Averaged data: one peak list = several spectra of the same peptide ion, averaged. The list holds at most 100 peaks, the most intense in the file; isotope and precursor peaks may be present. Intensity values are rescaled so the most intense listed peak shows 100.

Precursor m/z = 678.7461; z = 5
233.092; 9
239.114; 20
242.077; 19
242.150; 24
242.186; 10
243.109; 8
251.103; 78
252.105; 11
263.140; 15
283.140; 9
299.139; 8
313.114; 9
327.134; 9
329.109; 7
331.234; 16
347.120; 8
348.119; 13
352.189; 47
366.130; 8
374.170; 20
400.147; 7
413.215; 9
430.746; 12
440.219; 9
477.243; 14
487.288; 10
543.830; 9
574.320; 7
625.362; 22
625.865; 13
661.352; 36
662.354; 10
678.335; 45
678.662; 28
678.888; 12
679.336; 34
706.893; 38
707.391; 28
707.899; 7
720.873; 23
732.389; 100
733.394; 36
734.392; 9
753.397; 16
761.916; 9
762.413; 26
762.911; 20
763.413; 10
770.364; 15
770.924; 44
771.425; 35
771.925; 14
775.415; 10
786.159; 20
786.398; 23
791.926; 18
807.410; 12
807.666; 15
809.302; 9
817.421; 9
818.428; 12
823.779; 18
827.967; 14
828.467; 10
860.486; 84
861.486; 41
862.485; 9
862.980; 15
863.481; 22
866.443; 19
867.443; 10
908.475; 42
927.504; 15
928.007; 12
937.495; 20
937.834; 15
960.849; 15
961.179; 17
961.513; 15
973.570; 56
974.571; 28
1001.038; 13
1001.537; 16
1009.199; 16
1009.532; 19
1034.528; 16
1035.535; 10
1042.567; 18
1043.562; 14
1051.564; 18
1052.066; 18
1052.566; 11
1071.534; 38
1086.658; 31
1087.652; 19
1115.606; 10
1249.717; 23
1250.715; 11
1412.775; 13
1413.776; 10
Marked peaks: 331.234 = y3 +LAK; 574.320 = y5 +NE; 661.352 = y6 +S; 732.389 = y7 +A; 860.486 = y8 +K; 430.746 = y8++; 973.570 = y9 +L; 487.288 = y9++; 1086.658 = y10 +L; 543.830 = y10++; 1249.717 = y11 +Y; 625.362 = y11++; 1412.775 = y12 +Y; 706.893 = y12++; 770.924 = y13++ +Q; 862.980 = y15++ +AI; 927.504 = y16++ +E; 1001.038 = y17++ +F; 1051.564 = y18++ +T; 1115.606 = y19++ +K; 960.849 = y25+++; 251.103 = b2 +YS; 366.130 = b3 +D; 809.302 = b8; 761.916 = y13-H2O++; 762.413 = y13-NH3++; 233.092 = b2-H2O; 348.119 = b3-H2O; 239.114 = internal TH; 242.150 = internal IQ; 242.186 = internal LK; 299.139 = internal YY-CO; 327.134 = internal YY; 347.120 = internal SDGS; 413.215 = internal ANNL; 440.219 = internal YYL; 252.105 = b2 M+1; 625.865 = y11++ M+1; 662.354 = y6 M+1; 707.391 = y12++ M+1; 707.899 = y12++ M+2; 733.394 = y7 M+1; 734.392 = y7 M+2; 762.911 = y13-NH3++ M+1; 763.413 = y13-NH3++ M+2; 771.425 = y13++ M+1; 771.925 = y13++ M+2; 861.486 = y8 M+1; 862.485 = y8 M+2; 863.481 = y15++ M+1; 928.007 = y16++ M+1; 961.179 = y25+++ M+1; 961.513 = y25+++ M+2; 974.571 = y9 M+1; 1001.537 = y17++ M+1; 1052.066 = y18++ M+1; 1052.566 = y18++ M+2; 1087.652 = y10 M+1; 1250.715 = y11 M+1; 1413.776 = y12 M+1
Suggested sequence: YSDGSANNLTHKTFEAIQYYLLKASNELAK
Match probability: 0.99
Competing matches: n/a
Modifications: none; Chemical formula: C152H233N39O49; Explained intensity: 63%; Residues the ladder does not order: Y1-S2, G4-S5, A6-N8, L9-H11, A16-I17, N26-E27, L28-K30

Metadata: The sample derives from Escherichia coli. The technique used to fragment the peptides was HCD.